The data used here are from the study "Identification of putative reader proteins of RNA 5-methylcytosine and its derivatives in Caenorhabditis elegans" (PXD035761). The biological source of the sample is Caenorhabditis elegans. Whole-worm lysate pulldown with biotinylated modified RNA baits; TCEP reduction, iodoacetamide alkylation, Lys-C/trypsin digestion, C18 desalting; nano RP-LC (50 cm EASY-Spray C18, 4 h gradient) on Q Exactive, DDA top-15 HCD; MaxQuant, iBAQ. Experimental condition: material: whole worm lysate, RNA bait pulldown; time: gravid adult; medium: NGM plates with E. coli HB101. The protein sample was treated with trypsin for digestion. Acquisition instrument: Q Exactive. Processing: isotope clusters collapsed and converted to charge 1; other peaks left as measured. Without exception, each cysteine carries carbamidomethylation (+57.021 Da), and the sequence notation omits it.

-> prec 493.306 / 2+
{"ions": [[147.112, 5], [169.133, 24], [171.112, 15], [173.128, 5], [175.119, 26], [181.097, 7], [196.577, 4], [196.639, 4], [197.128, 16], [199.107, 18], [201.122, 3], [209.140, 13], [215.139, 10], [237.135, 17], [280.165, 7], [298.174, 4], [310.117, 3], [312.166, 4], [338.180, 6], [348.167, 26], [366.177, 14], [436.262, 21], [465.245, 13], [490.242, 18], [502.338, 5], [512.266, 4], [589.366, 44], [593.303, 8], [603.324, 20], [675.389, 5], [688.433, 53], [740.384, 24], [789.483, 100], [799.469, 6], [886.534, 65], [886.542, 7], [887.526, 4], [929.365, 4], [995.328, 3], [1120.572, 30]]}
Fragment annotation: y(1) +R (175.119), y(4) +TLL (502.338), y(5) +S (589.366), y(6) +V (688.433), y(7) +T (789.483), y(8) +P (886.534), b(2) +VP (197.128), b(3) +T (298.174), b(3)-H2O (280.165), a(2) (169.133), int PT-CO (171.112), int TV-CO (173.128), int PT-H2O (181.097), int PT (199.107), int TV (201.122), int TL (215.139)
Call: VPTVSTLLR, probability 99%
Molecular formula: C44H80N12O13; Theoretical neutral mass: 984.5968 Da; Intensity explained: 61%; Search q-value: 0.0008; Protein match: FACT complex subunit spt-16 (spt-16, Q9N5R9); Protein positions: 100-108; Taxon: Caenorhabditis elegans; Precursor neutral mass: 984.597 Da; Residues the ladder does not order: T6-L8